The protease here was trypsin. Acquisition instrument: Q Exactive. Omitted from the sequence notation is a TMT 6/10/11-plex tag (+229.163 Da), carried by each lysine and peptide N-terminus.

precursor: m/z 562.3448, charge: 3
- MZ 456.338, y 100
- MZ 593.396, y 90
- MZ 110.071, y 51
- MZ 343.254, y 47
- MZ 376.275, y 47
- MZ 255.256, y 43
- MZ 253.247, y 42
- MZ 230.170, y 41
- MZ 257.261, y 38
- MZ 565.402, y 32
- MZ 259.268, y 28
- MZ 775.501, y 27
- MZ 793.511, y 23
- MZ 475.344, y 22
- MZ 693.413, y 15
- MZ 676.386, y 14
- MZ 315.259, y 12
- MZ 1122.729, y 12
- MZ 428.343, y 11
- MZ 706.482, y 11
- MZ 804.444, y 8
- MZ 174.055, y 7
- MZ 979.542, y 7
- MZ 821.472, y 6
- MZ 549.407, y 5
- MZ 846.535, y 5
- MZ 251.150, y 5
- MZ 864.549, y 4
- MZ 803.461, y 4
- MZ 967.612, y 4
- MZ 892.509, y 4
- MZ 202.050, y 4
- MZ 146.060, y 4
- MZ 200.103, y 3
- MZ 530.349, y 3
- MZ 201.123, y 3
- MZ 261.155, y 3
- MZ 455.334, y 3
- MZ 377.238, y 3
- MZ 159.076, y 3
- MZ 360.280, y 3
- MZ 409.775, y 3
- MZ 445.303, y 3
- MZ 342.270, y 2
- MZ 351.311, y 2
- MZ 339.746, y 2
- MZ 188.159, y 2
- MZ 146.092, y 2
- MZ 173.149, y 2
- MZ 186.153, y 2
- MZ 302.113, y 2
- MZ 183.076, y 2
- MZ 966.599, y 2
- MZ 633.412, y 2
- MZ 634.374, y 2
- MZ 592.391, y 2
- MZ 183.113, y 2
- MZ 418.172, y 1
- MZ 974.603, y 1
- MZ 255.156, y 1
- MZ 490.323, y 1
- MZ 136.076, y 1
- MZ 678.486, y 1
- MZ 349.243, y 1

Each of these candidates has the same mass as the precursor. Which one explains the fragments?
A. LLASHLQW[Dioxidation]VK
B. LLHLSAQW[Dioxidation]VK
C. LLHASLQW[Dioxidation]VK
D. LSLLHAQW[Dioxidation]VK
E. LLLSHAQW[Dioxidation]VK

B
In terms of matched b and y ions, the counts are 7 for A, 12 for B, 8 for C, 8 for D and 9 for E.

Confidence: highly likely
Peak identities: immonium H at 110.071; internal SA at 159.076; internal LS-H2O at 183.113; internal AQ at 200.103; internal LS at 201.123; cleaved tag at 230.170; internal LH at 251.150; a1 at 315.259; b1 at 343.254; y1 at 376.275; internal AQW[Dioxidation] at 418.172; a2 at 428.343; b2 at 456.338; y2 at 475.344; a3 at 565.402; b3 at 593.396; y3-NH3 at 676.386; a4 at 678.486; y3 at 693.413; b4 at 706.482; b5-H2O at 775.501; b5 at 793.511; y4-H2O at 803.461; y4-NH3 at 804.444; y4 at 821.472; b6-H2O at 846.535; b6 at 864.549; y5 at 892.509; b7-H2O at 974.603; y6 at 979.542